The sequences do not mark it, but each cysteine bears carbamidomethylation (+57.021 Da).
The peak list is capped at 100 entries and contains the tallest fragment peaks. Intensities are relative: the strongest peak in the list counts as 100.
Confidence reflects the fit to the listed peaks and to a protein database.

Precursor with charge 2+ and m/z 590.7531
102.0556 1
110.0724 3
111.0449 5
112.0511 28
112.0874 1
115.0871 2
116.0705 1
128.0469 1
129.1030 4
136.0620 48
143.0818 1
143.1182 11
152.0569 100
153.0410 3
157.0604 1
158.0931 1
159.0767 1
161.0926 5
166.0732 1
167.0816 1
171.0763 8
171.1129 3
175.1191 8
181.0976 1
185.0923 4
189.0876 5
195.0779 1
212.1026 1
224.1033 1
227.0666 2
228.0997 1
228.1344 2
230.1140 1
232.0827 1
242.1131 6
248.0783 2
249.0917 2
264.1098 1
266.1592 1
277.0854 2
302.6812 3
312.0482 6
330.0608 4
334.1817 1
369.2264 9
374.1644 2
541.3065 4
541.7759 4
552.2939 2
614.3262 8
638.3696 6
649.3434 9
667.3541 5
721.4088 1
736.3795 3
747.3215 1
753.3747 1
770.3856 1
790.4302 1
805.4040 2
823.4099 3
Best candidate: TSASS[+79.9663]PGGSPPR
How sure: 55%
Competing matches: TSASSPGGS[+79.9663]PPR (prob. 30%); TSAS[+79.9663]SPGGSPPR (prob. 10%)
Identified fragments (best match):
immonium R-NH3 112.09
y1-NH3 158.09
a2 161.09
b2-H2O 171.08
y1 175.12
b2 189.09
b3-H2O 242.11
y7^2 334.18
y3 369.23
y6-H2O 552.29
y7-H2O 649.34
y7 667.35
y8-H3PO4 736.38
y9-H3PO4 823.41

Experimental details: Organism(s): Neurospora crassa. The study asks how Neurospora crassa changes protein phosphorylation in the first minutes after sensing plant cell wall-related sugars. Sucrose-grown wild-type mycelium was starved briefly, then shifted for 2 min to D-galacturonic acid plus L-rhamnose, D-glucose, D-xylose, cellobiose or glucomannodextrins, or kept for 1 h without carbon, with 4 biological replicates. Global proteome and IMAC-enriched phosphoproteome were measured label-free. Recorded for this sample: strain: FGSC 2489; genotype: wild type; medium: Vogel's salts, pre-grown on 2% sucrose; treatment: D-galacturonic acid + L-rhamnose; dose: 1 mM each; time: 2 minute; extract: IMAC phosphopeptide enrichment. Which instrument? Q Exactive.